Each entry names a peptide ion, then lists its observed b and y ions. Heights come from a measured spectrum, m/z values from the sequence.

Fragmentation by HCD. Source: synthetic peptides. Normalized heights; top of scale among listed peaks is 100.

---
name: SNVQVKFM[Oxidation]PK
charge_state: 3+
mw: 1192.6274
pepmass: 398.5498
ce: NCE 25
mzs: [147.113, 202.082, 244.166, 301.151, 333.686, 383.220, 391.201, 447.249, 496.784, 538.269, 553.805, 666.364, 765.433, 893.491]
intensities: [8, 26, 11, 7, 10, 24, 4, 18, 100, 27, 45, 20, 20, 8]
ion: ["y1", "b2", "y2", "b3", "y5^2", "y6^2", "y3", "y7^2", "y8^2", "y4", "y9^2", "y5", "y6", "y7"]

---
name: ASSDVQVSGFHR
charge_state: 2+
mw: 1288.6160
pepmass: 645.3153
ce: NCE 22
mzs: [159.076, 175.119, 312.178, 361.135, 415.717, 459.246, 460.204, 465.251, 516.268, 522.765, 566.281, 588.262, 603.300, 609.797, 687.331, 702.368, 774.363, 830.427, 929.495, 978.453, 1044.522, 1115.512, 1131.554]
intensities: [7, 19, 13, 28, 2, 2, 41, 18, 29, 14, 51, 22, 100, 23, 32, 67, 6, 87, 18, 6, 8, 12, 8]
ion: ["b2", "y1", "y2", "b4", "y7^2", "y3", "b5", "y8^2", "y4", "y9^2", "y10^2", "b6", "y5", "y11^2", "b7", "y6", "b8", "y7", "y8", "b10", "y9", "b11", "y10"]

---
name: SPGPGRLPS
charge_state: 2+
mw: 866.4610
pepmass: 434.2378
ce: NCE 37
mzs: [106.050, 185.092, 203.103, 242.114, 313.685, 316.187, 342.195, 390.722, 472.288, 529.309, 552.289, 626.362, 665.373, 683.383, 780.436]
intensities: [3, 17, 13, 5, 25, 2, 3, 10, 2, 20, 2, 46, 6, 100, 4]
ion: ["y1", "b2", "y2", "b3", "y6^2", "y3", "y7^2", "y8^2", "y4", "y5", "b6", "y6", "b7", "y7", "y8"]

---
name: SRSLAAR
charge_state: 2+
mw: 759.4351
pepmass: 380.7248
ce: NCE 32
mzs: [175.119, 244.140, 246.156, 258.150, 317.193, 337.209, 430.277, 444.257, 515.294, 517.309, 586.331]
intensities: [84, 10, 11, 4, 25, 5, 22, 12, 40, 100, 35]
ion: ["y1", "b2", "y2", "b5^2", "y3", "y6^2", "y4", "b4", "b5", "y5", "b6"]

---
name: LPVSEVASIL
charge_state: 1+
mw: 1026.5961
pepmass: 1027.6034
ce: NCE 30
mzs: [211.144, 310.213, 397.245, 526.287, 625.356, 696.393, 783.425, 896.509, 914.519]
intensities: [37, 31, 26, 100, 99, 47, 29, 10, 7]
ion: ["b2", "b3", "b4", "b5", "b6", "b7", "b8", "b9", "y9"]

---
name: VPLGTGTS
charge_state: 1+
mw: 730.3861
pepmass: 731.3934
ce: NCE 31
mzs: [197.128, 207.098, 310.213, 367.234, 422.188, 468.282, 525.303, 535.272, 626.351, 632.325]
intensities: [47, 6, 18, 25, 16, 21, 8, 9, 12, 100]
ion: ["b2", "y2", "b3", "b4", "y5", "b5", "b6", "y6", "b7", "y7"]

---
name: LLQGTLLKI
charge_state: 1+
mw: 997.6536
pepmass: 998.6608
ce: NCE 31
mzs: [227.175, 260.197, 355.234, 373.281, 412.255, 486.365, 513.303, 587.413, 626.387, 644.434, 739.471, 772.493, 867.566, 885.577]
intensities: [28, 52, 31, 29, 16, 34, 100, 14, 100, 44, 51, 34, 19, 36]
ion: ["b2", "y2", "b3", "y3", "b4", "y4", "b5", "y5", "b6", "y6", "b7", "y7", "b8", "y8"]

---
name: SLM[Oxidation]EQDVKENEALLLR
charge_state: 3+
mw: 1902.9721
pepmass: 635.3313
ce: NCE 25
mzs: [175.119, 201.123, 288.203, 348.159, 401.287, 477.201, 514.371, 538.750, 543.319, 585.408, 592.854, 595.772, 605.260, 650.367, 660.293, 695.811, 714.396, 714.451, 720.287, 752.353, 778.918, 819.355, 828.494, 852.435, 957.536, 1085.631]
intensities: [5, 24, 5, 9, 12, 5, 17, 2, 16, 24, 21, 3, 3, 19, 7, 3, 22, 5, 5, 1, 55, 4, 6, 100, 6, 3]
ion: ["y1", "b2", "y2", "b3", "y3", "b4", "y4", "b9^2", "y9^2", "y5", "y10^2", "b10^2", "b5", "y11^2", "b11^2", "b12^2", "y12^2", "y6", "b6", "b13^2", "y13^2", "b7", "y7", "y14^2", "y8", "y9"]

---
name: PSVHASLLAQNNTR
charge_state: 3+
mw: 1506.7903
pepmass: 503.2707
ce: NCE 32
mzs: [175.119, 185.092, 246.632, 276.167, 290.148, 316.659, 346.690, 352.178, 390.210, 403.232, 408.720, 421.219, 492.257, 504.252, 579.289, 632.311, 692.373, 703.348, 805.457, 816.432, 876.494, 929.516]
intensities: [5, 3, 6, 8, 35, 7, 26, 3, 16, 12, 4, 13, 12, 77, 29, 74, 54, 100, 18, 21, 9, 3]
ion: ["y1", "b2", "b5^2", "y2", "b6^2", "y5^2", "b7^2", "y6^2", "y3", "b8^2", "y7^2", "b4", "b5", "y4", "b6", "y5", "b7", "y6", "b8", "y7", "b9", "y8"]

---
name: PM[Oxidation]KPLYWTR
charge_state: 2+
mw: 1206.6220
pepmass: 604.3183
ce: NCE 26
mzs: [175.119, 245.095, 373.190, 462.246, 482.274, 555.792, 625.309, 835.446, 963.541]
intensities: [4, 42, 19, 4, 12, 12, 4, 100, 38]
ion: ["y1", "b2", "b3", "y3", "y7^2", "y8^2", "y4", "y6", "y7"]

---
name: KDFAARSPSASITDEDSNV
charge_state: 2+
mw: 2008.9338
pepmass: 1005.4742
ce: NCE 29
mzs: [232.129, 244.129, 319.161, 462.235, 533.272, 559.783, 563.231, 616.325, 666.849, 689.373, 724.362, 776.405, 779.305, 788.884, 846.397, 889.913, 946.935, 960.490, 1031.527, 1118.559, 1231.643, 1332.691, 1447.718]
intensities: [16, 16, 11, 11, 5, 11, 11, 11, 16, 21, 53, 21, 11, 32, 100, 37, 53, 11, 26, 11, 42, 11, 11]
ion: ["y2", "b2", "y3", "b4", "b5", "b11^2", "y5", "b12^2", "b13^2", "b6", "b14^2", "b7", "y7", "b15^2", "b16^2", "b17^2", "b18^2", "b9", "b10", "b11", "b12", "b13", "b14"]

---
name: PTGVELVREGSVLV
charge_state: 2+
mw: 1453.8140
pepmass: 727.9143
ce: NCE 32
mzs: [118.086, 199.108, 231.170, 256.129, 330.239, 355.198, 426.751, 484.240, 491.272, 519.783, 563.299, 597.324, 600.353, 603.335, 612.833, 669.375, 696.393, 759.436, 852.494, 858.504, 971.588, 981.536, 1038.558, 1100.631, 1125.590, 1199.699, 1224.658, 1256.721, 1337.742, 1357.769]
intensities: [9, 69, 67, 57, 1, 50, 3, 30, 4, 11, 99, 18, 2, 1, 43, 17, 7, 35, 11, 42, 50, 6, 9, 100, 40, 16, 64, 99, 9, 54]
ion: ["y1", "b2", "y2", "b3", "y3", "b4", "b8^2", "b5", "b9^2", "b10^2", "b11^2", "b6", "y11^2", "y6", "b12^2", "b13^2", "b7", "y7", "b8", "y8", "y9", "b9", "b10", "y10", "b11", "y11", "b12", "y12", "b13", "y13"]

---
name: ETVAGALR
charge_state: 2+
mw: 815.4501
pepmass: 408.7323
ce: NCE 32
mzs: [175.119, 231.098, 288.203, 330.166, 359.240, 416.262, 487.299, 586.367, 687.415]
intensities: [19, 7, 6, 1, 7, 75, 100, 37, 3]
ion: ["y1", "b2", "y2", "b3", "y3", "y4", "y5", "y6", "y7"]

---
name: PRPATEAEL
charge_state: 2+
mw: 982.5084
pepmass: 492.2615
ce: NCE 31
mzs: [132.102, 254.161, 261.145, 262.153, 326.674, 362.193, 422.251, 426.714, 523.299, 652.341, 723.378, 730.362, 852.421]
intensities: [54, 34, 4, 2, 27, 33, 9, 10, 17, 99, 100, 2, 91]
ion: ["y1", "b2", "y2", "b5^2", "b6^2", "b7^2", "b4", "b8^2", "b5", "b6", "b7", "y7", "b8"]